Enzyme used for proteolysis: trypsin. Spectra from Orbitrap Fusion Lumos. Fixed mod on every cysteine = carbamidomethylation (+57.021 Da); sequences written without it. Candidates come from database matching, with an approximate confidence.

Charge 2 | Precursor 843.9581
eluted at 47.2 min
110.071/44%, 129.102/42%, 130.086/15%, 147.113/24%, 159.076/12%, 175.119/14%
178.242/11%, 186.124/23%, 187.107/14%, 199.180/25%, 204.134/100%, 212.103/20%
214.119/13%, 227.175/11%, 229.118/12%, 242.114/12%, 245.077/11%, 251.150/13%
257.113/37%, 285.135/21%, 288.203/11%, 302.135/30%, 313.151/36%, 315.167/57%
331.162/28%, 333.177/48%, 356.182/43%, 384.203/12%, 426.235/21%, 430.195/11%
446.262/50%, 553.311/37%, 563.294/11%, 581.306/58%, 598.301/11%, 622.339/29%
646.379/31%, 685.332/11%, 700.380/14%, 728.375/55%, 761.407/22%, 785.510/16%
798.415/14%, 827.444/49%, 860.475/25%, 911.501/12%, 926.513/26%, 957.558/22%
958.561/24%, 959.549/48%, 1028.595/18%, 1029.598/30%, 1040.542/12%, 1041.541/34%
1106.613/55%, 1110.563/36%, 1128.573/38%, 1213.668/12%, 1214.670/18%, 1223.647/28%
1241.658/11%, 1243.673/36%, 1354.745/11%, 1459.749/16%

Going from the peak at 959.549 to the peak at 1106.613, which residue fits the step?
Gap 147.064: phenylalanine (F), residue mass 147.068.

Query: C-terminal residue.
Lysine (K).

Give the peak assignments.
147.113 (y1); 204.134 (y2); 333.177 (y3); 446.262 (y4); 646.379 (y6); 761.407 (y7); 860.475 (y8); 959.549 (y9); 1106.613 (y10); 1243.673 (y11); 622.339 (y11 2+); 159.076 (b2); 331.162 (b4); 581.306 (b6); 728.375 (b7); 827.444 (b8); 926.513 (b9); 1041.541 (b10); 1128.573 (b11); 1241.658 (b12); 1354.745 (b13); 129.102 (y1-H2O); 130.086 (y1-NH3); 186.124 (y2-H2O); 187.107 (y2-NH3); 315.167 (y3-H2O); 212.103 (b3-H2O); 313.151 (b4-H2O); 426.235 (b5-H2O); 563.294 (b6-H2O); 1110.563 (b11-H2O); 1223.647 (b12-H2O); 553.311 (a6); 700.380 (a7); 1213.668 (a12); 199.180 (IL-CO internal); 227.175 (IL internal); 251.150 (LH internal); 285.135 (HF internal); 302.135 (VDS internal); 384.203 (HFV internal); 110.071 (imm(H)); 1214.670 (a12 iso1)

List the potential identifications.
1. ASATLHFVVDSILEGK	99%